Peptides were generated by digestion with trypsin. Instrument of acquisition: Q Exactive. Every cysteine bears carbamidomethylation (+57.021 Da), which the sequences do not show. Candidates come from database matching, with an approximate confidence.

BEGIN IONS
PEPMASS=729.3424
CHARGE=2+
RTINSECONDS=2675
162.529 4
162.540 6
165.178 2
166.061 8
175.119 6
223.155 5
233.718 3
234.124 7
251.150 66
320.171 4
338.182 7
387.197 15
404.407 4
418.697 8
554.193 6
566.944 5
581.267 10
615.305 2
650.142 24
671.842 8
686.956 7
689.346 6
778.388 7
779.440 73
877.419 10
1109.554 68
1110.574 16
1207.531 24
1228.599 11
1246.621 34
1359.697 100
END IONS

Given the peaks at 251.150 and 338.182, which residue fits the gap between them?
For a gap of 87.032, the match is serine (S), with residue mass 87.032.

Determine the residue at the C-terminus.
Arginine (R)

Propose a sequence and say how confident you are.
1. LHSQDPLIS(ph)PDR: 99%

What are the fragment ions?
779.440 = y7-H3PO4+, 1109.554 = y10-H3PO4+, 251.150 = b2+, 1246.621 = y11-H3PO4+, 1207.531 = y10+, 387.197 = y3+, 877.419 = y7+, 581.267 = b5+, 338.182 = b3+, 175.119 = y1+, 554.193 = y4+, 223.155 = a2+, 320.171 = b3-H2O+

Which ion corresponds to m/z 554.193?
The ion y4+ gives the peak at m/z 554.193; it corresponds to the last 4 residues (SPDR), charge 1+.

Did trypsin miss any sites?
The peptide contains none.

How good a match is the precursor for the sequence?
The calculated value is m/z 729.3429, and the resulting error is -0.6 ppm.